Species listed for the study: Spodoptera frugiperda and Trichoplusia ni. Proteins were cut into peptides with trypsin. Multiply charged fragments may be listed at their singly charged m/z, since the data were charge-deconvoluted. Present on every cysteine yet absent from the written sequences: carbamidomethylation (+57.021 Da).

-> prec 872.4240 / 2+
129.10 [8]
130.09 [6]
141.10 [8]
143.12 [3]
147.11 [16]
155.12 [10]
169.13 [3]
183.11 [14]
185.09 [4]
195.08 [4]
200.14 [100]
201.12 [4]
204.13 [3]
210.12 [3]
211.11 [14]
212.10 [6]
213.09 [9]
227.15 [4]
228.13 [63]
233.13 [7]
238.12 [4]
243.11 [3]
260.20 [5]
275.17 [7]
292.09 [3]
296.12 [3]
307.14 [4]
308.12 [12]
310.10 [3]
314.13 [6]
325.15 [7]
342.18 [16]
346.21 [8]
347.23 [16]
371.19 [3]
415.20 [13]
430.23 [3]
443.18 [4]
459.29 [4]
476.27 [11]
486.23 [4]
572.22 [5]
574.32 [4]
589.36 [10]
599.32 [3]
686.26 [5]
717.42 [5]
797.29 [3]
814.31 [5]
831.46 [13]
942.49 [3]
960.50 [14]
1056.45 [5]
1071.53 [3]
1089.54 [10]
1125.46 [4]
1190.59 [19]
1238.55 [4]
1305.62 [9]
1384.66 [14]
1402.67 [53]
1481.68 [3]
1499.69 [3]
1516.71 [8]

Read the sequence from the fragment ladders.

The precursor at m/z 872.4240 with charge 2+ has a neutral mass of 1742.833 Da.

y ladder as read from the C-terminus, with water plus a proton (19.018) as the base:
y1 147.11: +128.09 = K
y2 260.20: +113.09 = L/I
y3 347.23: +87.03 = S
y4 476.27: +129.04 = E
y5 589.36: +113.09 = L/I
y6 717.42: +128.06 = Q
y7 831.46: +114.04 = N
y8 960.50: +129.04 = E
y9 1089.54: +129.04 = E
y10 1190.59: +101.05 = T
y11 1305.62: +115.03 = D
y12 1402.67: +97.05 = P
y13 1516.71: +114.04 = N
What remains between the final y ion and the whole peptide (MH+)? 227.13 = possibly A + R, or L/I + N, or Q + V (order not shown)

We read the b series from the N-terminus, starting from a proton (1.007):
b2 228.13: +227.12 = possibly A + R, or L/I + N, or Q + V (order not shown)
b3 342.18: +114.05 = N

These singly charged ions give only part of the sequence: [gap 227.12]NPDTEENQLESLK. L stands for leucine or isoleucine, which have the same mass.

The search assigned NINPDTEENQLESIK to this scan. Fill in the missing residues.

NI accounts for the 227.12 gap (calc. 227.127).
Its calculated mass is 1742.832 Da, and the precursor gives 1742.833.

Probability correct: 99%
Fragment ions: y1 at 147.11 | y2 at 260.20 | y3 at 347.23 | y4 at 476.27 | y5 at 589.36 | y6 at 717.42 | y7 at 831.46 | y8 at 960.50 | y9 at 1089.54 | y10 at 1190.59 | y11 at 1305.62 | y12 at 1402.67 | y13 at 1516.71 | b2 at 228.13 | b3 at 342.18 | y1-H2O at 129.10 | y1-NH3 at 130.09 | y8-H2O at 942.49 | y9-H2O at 1071.53 | y12-H2O at 1384.66 | y13-NH3 at 1499.69 | b2-H2O at 210.12 | b2-NH3 at 211.11 | b3-NH3 at 325.15 | a2 at 200.14 | int(SI-H2O) at 183.11 | int(PD-CO) at 185.09 | int(SI) at 201.12 | int(NP) at 212.10 | int(PD) at 213.09 | int(NQ) at 243.11 | int(PDT-H2O) at 296.12 | int(PDT) at 314.13 | int(QLE) at 371.19 | int(PDTE) at 443.18 | int(PDTEE) at 572.22 | int(PDTEEN) at 686.26